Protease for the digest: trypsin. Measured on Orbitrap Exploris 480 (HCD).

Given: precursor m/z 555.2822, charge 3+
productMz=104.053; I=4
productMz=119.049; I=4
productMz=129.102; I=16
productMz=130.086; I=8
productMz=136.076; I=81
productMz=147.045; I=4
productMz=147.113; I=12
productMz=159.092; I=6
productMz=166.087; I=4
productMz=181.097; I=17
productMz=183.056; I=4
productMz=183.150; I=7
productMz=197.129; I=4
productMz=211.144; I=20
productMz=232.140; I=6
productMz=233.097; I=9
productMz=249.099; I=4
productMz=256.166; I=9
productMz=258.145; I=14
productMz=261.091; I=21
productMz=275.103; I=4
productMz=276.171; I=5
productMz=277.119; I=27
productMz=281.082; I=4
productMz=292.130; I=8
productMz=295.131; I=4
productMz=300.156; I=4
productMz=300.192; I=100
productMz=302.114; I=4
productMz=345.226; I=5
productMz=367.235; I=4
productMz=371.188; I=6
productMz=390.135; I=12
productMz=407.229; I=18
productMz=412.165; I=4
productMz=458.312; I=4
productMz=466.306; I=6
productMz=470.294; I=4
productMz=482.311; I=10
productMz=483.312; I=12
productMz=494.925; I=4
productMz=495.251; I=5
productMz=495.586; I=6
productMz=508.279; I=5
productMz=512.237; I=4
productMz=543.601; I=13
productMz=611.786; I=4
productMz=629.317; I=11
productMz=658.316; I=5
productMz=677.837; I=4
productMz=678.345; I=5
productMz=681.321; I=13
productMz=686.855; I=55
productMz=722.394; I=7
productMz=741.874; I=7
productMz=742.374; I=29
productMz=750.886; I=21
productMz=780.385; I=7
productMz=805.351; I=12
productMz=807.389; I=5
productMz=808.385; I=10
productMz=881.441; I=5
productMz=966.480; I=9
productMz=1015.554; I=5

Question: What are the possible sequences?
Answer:
1. YQDELHRPAFPYK (confident)

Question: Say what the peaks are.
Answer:
| m/z | ion |
|---|---|
| 147.113 | y1 +K |
| 407.229 | y3 +PY |
| 722.394 | y6 +PAF |
| 1015.554 | y8 +HR |
| 508.279 | y8(2+) |
| 686.855 | y11(2+) +DEL |
| 750.886 | y12(2+) +Q |
| 292.130 | b2 +YQ |
| 677.837 | b11(2+) |
| 129.102 | y1-H2O |
| 130.086 | y1-NH3 |
| 678.345 | y11-NH3(2+) |
| 741.874 | y12-H2O(2+) |
| 742.374 | y12-NH3(2+) |
| 275.103 | b2-NH3 |
| 390.135 | b3-NH3 |
| 136.076 | imm Y |

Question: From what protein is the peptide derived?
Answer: Dissimilatory sulfite reductase alpha subunit (SAMN02745218_01408, A0A1M4YPN8, Desulfofundulus australicus), residues 235 to 247; number of other genes with the same peptide: 3.

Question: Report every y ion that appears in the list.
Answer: y1, y3, y6, y8, y11 and y12.

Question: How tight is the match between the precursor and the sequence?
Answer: The calculated m/z is 555.2791, so the error is +5.6 ppm.